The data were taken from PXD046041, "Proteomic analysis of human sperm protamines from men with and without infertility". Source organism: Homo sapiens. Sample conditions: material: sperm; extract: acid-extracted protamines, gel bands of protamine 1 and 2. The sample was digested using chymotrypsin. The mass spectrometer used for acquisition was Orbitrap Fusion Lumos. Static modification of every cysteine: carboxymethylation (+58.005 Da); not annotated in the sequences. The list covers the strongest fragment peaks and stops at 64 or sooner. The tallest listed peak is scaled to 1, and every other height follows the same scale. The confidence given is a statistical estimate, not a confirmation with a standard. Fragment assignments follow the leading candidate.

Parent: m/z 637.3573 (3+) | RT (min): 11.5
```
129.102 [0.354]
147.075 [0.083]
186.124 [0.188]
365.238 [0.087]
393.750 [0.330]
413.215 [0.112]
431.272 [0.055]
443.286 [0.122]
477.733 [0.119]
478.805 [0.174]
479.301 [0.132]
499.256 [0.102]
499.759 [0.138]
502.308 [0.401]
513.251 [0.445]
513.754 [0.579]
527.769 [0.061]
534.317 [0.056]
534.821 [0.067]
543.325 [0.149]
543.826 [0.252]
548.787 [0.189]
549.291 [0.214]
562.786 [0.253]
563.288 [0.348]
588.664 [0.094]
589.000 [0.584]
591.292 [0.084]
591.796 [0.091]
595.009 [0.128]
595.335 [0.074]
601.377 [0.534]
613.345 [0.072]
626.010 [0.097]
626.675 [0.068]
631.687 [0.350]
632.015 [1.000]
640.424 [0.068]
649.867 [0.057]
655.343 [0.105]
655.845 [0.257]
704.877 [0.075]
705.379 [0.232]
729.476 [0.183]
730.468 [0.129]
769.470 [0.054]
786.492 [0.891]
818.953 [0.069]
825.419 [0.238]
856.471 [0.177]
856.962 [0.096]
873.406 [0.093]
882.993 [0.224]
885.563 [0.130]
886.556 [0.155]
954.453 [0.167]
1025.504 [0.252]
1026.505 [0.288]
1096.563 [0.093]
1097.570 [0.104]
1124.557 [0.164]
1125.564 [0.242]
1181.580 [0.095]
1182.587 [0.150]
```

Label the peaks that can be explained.
147.075 y1, 431.272 y3, 502.308 y4, 601.377 y5, 729.476 y6, 365.238 y6^2, 786.492 y7, 393.750 y7^2, 885.563 y8, 443.286 y8^2, 478.805 y9^2, 543.325 y10^2, 613.345 b5, 825.419 b7, 413.215 b7^2, 954.453 b8, 477.733 b8^2, 1025.504 b9, 513.251 b9^2, 1124.557 b10, 562.786 b10^2, 1181.580 b11, 591.292 b11^2, 655.343 b12^2, 704.877 b13^2, 769.470 y7-NH3, 534.317 y10-H2O^2, 534.821 y10-NH3^2, 595.335 b5-H2O, 631.687 p-NH3^3, 186.124 int GK, 563.288 b10^2 M+1, 591.796 b11^2 M+1, 1026.505 b9 M+1

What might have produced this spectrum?
AKERQPDEAVGKVARKQ
Certainty: almost certain
Other candidates: nothing close

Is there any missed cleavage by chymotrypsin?
There are none.

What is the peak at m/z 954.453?
The ion b8 accounts for m/z 954.453: the first 8 residues (AKERQPDE), charge 1+.

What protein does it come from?
A-kinase anchor protein 4 (AKAP4, Q5JQC9), residues 829 to 845.